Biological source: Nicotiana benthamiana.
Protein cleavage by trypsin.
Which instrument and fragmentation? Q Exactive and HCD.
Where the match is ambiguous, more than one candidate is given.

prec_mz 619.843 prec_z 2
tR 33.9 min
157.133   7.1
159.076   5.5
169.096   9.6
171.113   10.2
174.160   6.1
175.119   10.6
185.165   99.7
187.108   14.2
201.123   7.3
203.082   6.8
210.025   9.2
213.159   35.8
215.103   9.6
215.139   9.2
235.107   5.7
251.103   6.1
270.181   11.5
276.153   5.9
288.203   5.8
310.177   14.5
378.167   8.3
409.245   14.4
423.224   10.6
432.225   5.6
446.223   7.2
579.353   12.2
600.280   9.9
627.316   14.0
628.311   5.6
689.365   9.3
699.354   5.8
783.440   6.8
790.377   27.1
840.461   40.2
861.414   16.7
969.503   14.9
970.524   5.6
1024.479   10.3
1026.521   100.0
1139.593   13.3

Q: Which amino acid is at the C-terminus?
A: Lysine, symbol K.

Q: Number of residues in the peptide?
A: Residues: 12.

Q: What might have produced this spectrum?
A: VLGEGGFGIVYK
Confidence: confident, 99%

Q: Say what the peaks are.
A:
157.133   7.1 n/a
159.076   5.5 n/a
169.096   9.6 n/a
171.113   10.2 internal LG
174.160   6.1 n/a
175.119   10.6 n/a
185.165   99.7 a2
187.108   14.2 n/a
201.123   7.3 n/a
203.082   6.8 n/a
210.025   9.2 n/a
213.159   35.8 b2
215.103   9.6 n/a
215.139   9.2 n/a
235.107   5.7 n/a
251.103   6.1 n/a
270.181   11.5 b3
276.153   5.9 n/a
288.203   5.8 n/a
310.177   14.5 y2
378.167   8.3 n/a
409.245   14.4 y3
423.224   10.6 n/a
432.225   5.6 n/a
446.223   7.2 n/a
579.353   12.2 y5
600.280   9.9 n/a
627.316   14.0 n/a
628.311   5.6 n/a
689.365   9.3 n/a
699.354   5.8 b8-H2O
783.440   6.8 y7
790.377   27.1 n/a
840.461   40.2 y8
861.414   16.7 n/a
969.503   14.9 y9
970.524   5.6 n/a
1024.479   10.3 n/a
1026.521   100.0 y10
1139.593   13.3 n/a

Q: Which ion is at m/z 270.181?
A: Peak at m/z 270.181, assigned b3: the first 3 residues (VLG), charge 1+.

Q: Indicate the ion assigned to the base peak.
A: The m/z 1026.521 peak is y10, meaning the last 10 residues (GEGGFGIVYK), charge 1+.

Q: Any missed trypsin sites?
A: Missed sites: 0.

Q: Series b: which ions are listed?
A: b2 and b3.